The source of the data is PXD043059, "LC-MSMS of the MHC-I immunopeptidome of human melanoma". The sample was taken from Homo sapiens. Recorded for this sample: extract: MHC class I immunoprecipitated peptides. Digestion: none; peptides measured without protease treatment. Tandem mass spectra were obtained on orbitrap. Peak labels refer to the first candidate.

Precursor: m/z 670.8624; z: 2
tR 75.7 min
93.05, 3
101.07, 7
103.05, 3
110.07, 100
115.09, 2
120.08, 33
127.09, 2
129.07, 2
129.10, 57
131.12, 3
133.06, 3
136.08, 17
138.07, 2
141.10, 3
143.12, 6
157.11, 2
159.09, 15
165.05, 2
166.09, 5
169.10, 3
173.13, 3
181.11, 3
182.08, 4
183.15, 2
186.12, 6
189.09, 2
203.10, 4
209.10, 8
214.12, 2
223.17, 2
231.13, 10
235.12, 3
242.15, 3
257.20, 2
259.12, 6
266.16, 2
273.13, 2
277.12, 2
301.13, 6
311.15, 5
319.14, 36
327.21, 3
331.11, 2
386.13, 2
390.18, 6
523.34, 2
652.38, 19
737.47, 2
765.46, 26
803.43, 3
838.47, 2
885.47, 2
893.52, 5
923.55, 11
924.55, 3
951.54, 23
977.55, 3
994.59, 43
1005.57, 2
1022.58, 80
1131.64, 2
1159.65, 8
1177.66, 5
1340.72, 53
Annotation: y1+ = 182.08, y2+ = 319.14, y3+ = 390.18, b3+ = 327.21, b5+ = 523.34, b6+ = 652.38, b7+ = 765.46, b8+ = 951.54, b9+ = 1022.58, b10+ = 1159.65, y2-H2O+ = 301.13, a7+ = 737.47, a8+ = 923.55, a9+ = 994.59, a10+ = 1131.64, precursor+ = 1340.72, internal AH-CO = 181.11, internal AH = 209.10, immonium H = 110.07, immonium Y = 136.08, immonium W = 159.09
Best candidate: RGIPVELWAHY
Confidence: confident, 99%
Also possible: none in contention
Modified residues: none
Formula: C64H93N17O15
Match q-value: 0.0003
Protein match: HEAT repeat-containing protein 1 (HEATR1, Q9H583)
Taxon: Homo sapiens
Measured neutral mass: 1339.710 Da
Residues the ladder does not order: R1-I3, P4-V5